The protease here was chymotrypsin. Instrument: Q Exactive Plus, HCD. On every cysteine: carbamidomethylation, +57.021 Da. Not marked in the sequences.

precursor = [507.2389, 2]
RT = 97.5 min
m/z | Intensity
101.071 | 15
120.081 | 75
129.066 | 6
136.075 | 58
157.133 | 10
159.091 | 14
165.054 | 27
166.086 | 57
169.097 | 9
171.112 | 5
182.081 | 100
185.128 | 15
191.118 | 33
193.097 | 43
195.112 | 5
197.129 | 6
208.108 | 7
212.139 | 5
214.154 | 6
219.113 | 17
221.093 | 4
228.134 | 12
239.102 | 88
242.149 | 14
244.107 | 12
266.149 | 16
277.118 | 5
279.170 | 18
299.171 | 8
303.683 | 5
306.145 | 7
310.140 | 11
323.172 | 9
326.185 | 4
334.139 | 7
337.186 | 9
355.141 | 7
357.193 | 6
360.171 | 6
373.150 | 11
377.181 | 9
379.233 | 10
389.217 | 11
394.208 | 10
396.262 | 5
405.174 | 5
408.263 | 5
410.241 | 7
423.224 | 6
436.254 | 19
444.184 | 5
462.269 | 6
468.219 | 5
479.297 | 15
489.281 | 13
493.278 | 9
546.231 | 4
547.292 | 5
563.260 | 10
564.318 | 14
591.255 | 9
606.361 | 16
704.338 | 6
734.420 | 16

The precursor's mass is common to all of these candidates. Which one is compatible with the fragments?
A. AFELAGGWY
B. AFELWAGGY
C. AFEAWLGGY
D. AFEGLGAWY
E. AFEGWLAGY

Candidate E.

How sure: near certain, 99%
Annotation: y1 182.081, y2 239.102, imm. F 120.081, imm. Y 136.075, a2 191.118, b2 219.113, internal LA 185.128, internal AG-CO 101.071, imm. W 159.091, internal LAG 242.149, internal GW 244.107, internal EGW 373.150, y3 310.140, a5 563.260, internal LA-CO 157.133, a4 377.181, b5 591.255, internal FEG 334.139, internal EGW-H2O 355.141, internal AG 129.066, internal GWL 357.193, b6 704.338, y4 423.224, internal FE 277.118, b4 405.174, y2-H2O 221.093